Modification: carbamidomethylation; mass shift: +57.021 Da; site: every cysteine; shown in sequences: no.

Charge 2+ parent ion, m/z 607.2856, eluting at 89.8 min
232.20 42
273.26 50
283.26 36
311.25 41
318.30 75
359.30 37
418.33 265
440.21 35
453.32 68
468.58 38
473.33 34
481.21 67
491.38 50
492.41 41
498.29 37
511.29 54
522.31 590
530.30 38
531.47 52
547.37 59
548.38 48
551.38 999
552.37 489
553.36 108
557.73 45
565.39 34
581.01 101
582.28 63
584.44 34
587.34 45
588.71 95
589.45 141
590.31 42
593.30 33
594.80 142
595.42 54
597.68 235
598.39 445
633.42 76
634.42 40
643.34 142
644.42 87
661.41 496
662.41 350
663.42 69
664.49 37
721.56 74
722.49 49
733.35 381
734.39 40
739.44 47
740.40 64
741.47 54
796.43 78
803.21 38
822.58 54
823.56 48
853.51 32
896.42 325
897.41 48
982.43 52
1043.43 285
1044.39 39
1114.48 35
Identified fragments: y2 at 232.20 | y3 at 418.33 | y4 at 547.37 | y6 at 733.35 | y7 at 896.42 | y8 at 1043.43 | y8(2+) at 522.31 | y9 at 1114.48 | b3 at 318.30 | b4 at 481.21 | b7 at 796.43 | b8 at 982.43 | y4-NH3 at 530.30 | y5-NH3 at 587.34 | a4 at 453.32 | precursor-H2O(2+) at 598.39 | y6+i at 734.39 | y7+i at 897.41 | y8+i at 1044.39
Proposed sequence: VAFYEGEWGR
Conf.: secure, 99%
Modifications: none; Molecular formula: C57H76N14O16; Precursor error: +0.2 ppm; Explained intensity: 38%; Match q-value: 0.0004; Precursor neutral mass: 1212.557 Da; Residues the ladder does not order: E5-G6, G9-R10

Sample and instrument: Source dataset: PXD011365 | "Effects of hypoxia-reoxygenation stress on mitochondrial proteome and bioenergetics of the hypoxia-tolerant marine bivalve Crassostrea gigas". In terms of species, the sample is from Magallana gigas. Sample details: material: gill mitochondria; extract: phosphoprotein-enriched mitochondrial proteins. Peptides were generated by digestion with trypsin. Peptide fragmentation: CID. Expect fragment mass errors of up to 0.5 m/z.